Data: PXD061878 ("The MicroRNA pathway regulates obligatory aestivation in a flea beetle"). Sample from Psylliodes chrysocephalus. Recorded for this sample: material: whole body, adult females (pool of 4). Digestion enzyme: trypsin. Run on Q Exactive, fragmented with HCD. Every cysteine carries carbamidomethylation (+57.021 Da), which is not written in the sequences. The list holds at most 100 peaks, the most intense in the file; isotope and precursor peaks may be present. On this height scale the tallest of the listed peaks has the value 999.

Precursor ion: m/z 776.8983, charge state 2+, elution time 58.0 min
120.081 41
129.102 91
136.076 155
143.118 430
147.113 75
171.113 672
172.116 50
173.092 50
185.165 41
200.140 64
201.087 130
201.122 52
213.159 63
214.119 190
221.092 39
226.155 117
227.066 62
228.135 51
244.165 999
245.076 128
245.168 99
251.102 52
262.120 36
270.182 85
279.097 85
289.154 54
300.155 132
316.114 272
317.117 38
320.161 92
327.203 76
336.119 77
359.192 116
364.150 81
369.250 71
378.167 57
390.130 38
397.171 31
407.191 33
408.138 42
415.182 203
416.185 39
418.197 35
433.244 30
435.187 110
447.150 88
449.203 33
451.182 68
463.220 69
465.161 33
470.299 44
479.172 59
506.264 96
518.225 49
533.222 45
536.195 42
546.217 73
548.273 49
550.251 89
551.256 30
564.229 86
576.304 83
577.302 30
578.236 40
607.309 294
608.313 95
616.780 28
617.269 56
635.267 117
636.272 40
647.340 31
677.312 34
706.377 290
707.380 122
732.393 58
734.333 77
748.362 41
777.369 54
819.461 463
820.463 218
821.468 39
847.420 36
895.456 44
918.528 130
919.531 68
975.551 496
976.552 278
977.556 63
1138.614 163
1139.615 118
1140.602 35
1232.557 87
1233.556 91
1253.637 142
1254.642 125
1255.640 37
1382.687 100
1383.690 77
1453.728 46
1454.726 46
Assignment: VAEDYGVIVTFDPK
Reliability: high
Mods: none
Precursor mass error: -0.0 ppm
Matched intensity: 81%
Cleavages seen: 13 of 13
From protein: Glutamine synthetase (PSYICH_LOCUS2371, A0A9P0G9M5)
Protein positions: 233-246
Organism: Psylliodes chrysocephalus
Precursor neutral mass: 1551.782 Da
Order not fixed by the main ion series: none
Ion assignments: 147.113 = y1 | 244.165 = y2 | 359.192 = y3 | 506.264 = y4 | 607.309 = y5 | 706.377 = y6 | 819.461 = y7 | 918.528 = y8 | 975.551 = y9 | 1138.614 = y10 | 1253.637 = y11 | 1382.687 = y12 | 1453.728 = y13 | 171.113 = b2 | 300.155 = b3 | 415.182 = b4 | 635.267 = b6 | 734.333 = b7 | 847.420 = b8 | 129.102 = y1-H2O | 226.155 = y2-H2O | 397.171 = b4-H2O | 143.118 = a2 | 173.092 = internal-AE-CO | 185.165 = internal-VI-CO | 201.087 = internal-AE | 201.122 = internal-VT | 213.159 = internal-VI | 221.092 = internal-YG | 227.066 = internal-ED-H2O | 245.076 = internal-ED | 251.102 = internal-DY-CO | 270.182 = internal-GVI | 279.097 = internal-DY | 316.114 = internal-AED | 320.161 = internal-YGV | 336.119 = internal-DYG | 364.150 = internal-TFD | 369.250 = internal-GVIV | 390.130 = internal-EDY-H2O | 408.138 = internal-EDY | 433.244 = internal-YGVI | 435.187 = internal-DYGV | 463.220 = internal-VTFD | 465.161 = internal-EDYG | 120.081 = F immonium | 136.076 = Y immonium | 172.116 = b2 isotope | 245.168 = y2 isotope | 317.117 = internal-AED isotope | 416.185 = b4 isotope | 608.313 = y5 isotope | 636.272 = b6 isotope | 707.380 = y6 isotope | 820.463 = y7 isotope | 821.468 = y7 2nd isotope | 919.531 = y8 isotope | 976.552 = y9 isotope | 977.556 = y9 2nd isotope | 1139.615 = y10 isotope | 1254.642 = y11 isotope | 1255.640 = y11 2nd isotope | 1383.690 = y12 isotope | 1454.726 = y13 isotope